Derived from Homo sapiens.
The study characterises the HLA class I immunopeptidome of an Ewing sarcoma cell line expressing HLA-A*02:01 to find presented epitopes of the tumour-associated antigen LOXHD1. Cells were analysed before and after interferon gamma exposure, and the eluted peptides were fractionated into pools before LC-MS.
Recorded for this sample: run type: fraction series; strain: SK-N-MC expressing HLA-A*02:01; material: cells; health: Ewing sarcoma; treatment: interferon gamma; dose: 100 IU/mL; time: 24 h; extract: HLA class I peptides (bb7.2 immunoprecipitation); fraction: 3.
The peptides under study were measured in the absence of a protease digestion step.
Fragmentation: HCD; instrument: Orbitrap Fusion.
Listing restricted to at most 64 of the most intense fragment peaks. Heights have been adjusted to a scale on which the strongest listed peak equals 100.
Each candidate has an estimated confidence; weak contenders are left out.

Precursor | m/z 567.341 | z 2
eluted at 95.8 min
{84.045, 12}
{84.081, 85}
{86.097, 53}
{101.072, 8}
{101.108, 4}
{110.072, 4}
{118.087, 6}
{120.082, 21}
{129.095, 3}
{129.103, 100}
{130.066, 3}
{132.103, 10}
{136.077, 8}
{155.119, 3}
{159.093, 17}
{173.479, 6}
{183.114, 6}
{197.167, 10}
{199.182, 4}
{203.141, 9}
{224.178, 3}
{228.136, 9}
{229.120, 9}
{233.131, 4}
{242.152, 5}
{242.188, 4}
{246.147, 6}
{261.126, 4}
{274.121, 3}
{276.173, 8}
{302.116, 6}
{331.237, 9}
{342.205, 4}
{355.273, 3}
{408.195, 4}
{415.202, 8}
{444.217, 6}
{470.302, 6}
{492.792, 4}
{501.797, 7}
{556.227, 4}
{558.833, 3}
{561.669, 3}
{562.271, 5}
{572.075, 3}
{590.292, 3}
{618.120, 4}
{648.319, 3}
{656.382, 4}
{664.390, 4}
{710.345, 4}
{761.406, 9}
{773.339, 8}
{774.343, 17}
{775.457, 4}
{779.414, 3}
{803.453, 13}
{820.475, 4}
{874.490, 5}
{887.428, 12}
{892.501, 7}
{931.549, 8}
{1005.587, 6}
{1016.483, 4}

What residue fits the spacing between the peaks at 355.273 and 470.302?
The separation is 115.029, consistent with aspartate (D) at residue mass 115.027.

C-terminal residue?
It is leucine or isoleucine (L/I).

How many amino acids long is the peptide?
Residue count: 9.

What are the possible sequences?
#1 KLLDWFKAL, very high, 99%

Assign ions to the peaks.
* 84.08 = immonium K-NH3
* 86.10 = immonium L/I
* 101.11 = a1
* 120.08 = immonium F
* 132.10 = y1
* 159.09 = immonium W
* 203.14 = y2
* 224.18 = b2-H2O
* 242.19 = b2
* 331.24 = y3
* 342.21 = int(LLD)
* 355.27 = b3
* 415.20 = int(LDW)
* 470.30 = b4
* 492.79 = b8-H2O²⁺
* 501.80 = b8²⁺
* 558.83 = parent-NH3²⁺
* 562.27 = int(LDWF)
* 656.38 = b5
* 664.39 = y5
* 761.41 = y6-H2O
* 775.46 = a6
* 779.41 = y6
* 803.45 = b6
* 874.49 = y7-H2O
* 892.50 = y7
* 931.55 = b7
* 1005.59 = y8

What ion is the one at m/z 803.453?
m/z 803.453, ion b6, the first 6 residues (KLLDWF), charge 1+.

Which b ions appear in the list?
b2, b3, b4, b5, b6, b7 and b8.

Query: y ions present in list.
y1, y2, y3, y5, y6, y7 and y8.